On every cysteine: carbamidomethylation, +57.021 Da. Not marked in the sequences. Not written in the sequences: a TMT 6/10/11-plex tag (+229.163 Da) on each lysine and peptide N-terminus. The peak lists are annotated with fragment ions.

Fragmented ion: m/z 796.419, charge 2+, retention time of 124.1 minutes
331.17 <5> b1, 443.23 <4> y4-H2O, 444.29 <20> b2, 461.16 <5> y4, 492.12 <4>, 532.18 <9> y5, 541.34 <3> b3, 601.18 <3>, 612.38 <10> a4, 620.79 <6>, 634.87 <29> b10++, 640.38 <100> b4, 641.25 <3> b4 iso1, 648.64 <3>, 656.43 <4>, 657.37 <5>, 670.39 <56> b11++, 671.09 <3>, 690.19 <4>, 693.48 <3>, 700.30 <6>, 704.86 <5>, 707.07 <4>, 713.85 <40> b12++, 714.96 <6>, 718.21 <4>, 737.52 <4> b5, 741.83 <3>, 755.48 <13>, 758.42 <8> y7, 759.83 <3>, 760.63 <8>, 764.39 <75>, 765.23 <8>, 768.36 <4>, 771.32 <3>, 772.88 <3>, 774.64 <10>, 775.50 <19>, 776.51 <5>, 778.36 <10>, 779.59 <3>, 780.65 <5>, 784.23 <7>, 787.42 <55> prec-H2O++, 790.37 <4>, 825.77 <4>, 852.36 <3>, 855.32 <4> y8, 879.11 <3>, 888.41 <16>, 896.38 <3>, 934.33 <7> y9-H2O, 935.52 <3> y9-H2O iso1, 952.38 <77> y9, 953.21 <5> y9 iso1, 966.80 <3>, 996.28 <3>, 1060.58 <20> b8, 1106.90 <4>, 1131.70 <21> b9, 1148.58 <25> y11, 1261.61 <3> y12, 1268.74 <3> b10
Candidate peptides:
1. TLPVPPPEAHASM(ox) [confident]
Modified residues: oxidation on M13; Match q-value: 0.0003; Source protein: Glutathione S-transferase theta-2 (Gstt2, P30713); Residues: 224-236; Organism: Rattus norvegicus; Measured neutral mass: 1590.823 Da

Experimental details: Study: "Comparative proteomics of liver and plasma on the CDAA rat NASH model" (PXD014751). This one is from Rattus norvegicus. The enzyme used for digestion was trypsin. Fragmentation by CID; spectra measured on Orbitrap Fusion Lumos. MS2 resolution: low (0.5 m/z tolerance).